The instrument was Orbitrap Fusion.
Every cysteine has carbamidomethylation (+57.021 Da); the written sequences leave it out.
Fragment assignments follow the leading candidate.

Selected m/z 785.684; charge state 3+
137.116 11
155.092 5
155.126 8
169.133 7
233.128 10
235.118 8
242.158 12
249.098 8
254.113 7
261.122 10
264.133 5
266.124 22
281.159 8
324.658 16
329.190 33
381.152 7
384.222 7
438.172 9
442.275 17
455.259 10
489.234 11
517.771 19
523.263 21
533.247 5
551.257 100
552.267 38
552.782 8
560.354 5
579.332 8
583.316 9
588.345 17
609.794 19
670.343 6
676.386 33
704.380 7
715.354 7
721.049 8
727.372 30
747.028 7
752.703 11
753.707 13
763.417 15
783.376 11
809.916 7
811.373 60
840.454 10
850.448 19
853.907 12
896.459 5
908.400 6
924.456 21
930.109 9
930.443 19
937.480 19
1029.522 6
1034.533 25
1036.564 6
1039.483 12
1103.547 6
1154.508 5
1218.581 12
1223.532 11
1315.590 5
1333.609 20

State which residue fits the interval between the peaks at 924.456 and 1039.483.
They sit 115.027 apart, and that matches aspartate (D) (residue mass 115.027).

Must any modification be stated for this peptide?
Yes. Modification list: phosphorylation on S11 and a heavy SILAC label on K21.

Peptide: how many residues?
Length: 21 residues.

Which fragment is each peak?
137.116 y1-H2O | 155.126 y1 | 233.128 PY-CO internal | 235.118 PH internal | 242.158 y2 | 249.098 b2-NH3 | 261.122 PY internal | 266.124 b2 | 324.658 b6 2+ | 329.190 y3 | 381.152 b3 | 438.172 b4 | 442.275 y4 | 489.234 PYID internal | 517.771 y10 2+ | 523.263 a5 | 533.247 b5-H2O | 551.257 b5 | 552.267 b5 M+1 | 579.332 y5 | 609.794 y12-H3PO4 2+ | 676.386 y6 | 763.417 y7 | 783.376 a7 | 811.373 b7 | 850.448 y8 | 853.907 y16-H3PO4 2+ | 896.459 a8 | 908.400 b17-H3PO4 2+ | 924.456 b8 | 937.480 y9 | 1034.533 y10 | 1039.483 b9 | 1103.547 y11-H3PO4 | 1154.508 b10 | 1218.581 y12-H3PO4 | 1223.532 b11-H3PO4 | 1333.609 y13-H3PO4

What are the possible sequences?
HQDGLPYIDDS[Phospho]PSSSPHLSSK[Label:13C(6)15N(2)]
Estimated confidence: 99%
Alternative assignments: none close

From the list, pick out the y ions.
y1, y2, y3, y4, y5, y6, y7, y8, y9 and y10.

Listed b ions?
b2, b3, b4, b5, b6, b7, b8, b9 and b10.